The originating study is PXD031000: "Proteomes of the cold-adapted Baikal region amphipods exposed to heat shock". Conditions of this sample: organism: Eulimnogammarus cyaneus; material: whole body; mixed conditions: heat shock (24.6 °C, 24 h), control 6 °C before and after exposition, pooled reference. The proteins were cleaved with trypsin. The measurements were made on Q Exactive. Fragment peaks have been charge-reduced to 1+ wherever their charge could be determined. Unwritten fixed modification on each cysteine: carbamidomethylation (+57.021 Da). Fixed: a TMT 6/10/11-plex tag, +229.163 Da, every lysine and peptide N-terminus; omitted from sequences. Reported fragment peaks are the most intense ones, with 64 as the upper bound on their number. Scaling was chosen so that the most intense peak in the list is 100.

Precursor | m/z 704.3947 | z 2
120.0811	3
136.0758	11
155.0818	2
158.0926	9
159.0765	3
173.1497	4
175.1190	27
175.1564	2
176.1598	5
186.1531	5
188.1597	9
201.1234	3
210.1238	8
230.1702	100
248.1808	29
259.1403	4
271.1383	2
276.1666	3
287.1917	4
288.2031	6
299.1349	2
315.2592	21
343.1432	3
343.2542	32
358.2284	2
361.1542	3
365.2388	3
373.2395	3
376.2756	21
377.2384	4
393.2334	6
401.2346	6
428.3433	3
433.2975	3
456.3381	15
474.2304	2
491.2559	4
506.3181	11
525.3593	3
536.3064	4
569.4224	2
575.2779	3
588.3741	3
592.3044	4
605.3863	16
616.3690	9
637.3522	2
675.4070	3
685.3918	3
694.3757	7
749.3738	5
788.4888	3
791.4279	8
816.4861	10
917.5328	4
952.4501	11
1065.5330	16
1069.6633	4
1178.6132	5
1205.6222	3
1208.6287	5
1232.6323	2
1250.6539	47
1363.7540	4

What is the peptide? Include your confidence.
- LLCSITGGTTR (prob. 0.99)

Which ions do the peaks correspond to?
175.1190 y1, 276.1666 y2, 491.2559 y5, 592.3044 y6, 952.4501 y9, 1065.5330 y10, 343.2542 b1, 456.3381 b2, 616.3690 b3, 816.4861 b5, 917.5328 b6, 158.0926 y1-NH3, 259.1403 y2-NH3, 474.2304 y5-NH3, 575.2779 y6-NH3, 685.3918 b4-H2O, 315.2592 a1, 428.3433 a2, 588.3741 a3, 788.4888 a5, 343.1432 int. LCS-H2O, 361.1542 int. LCS, 230.1702 intact tag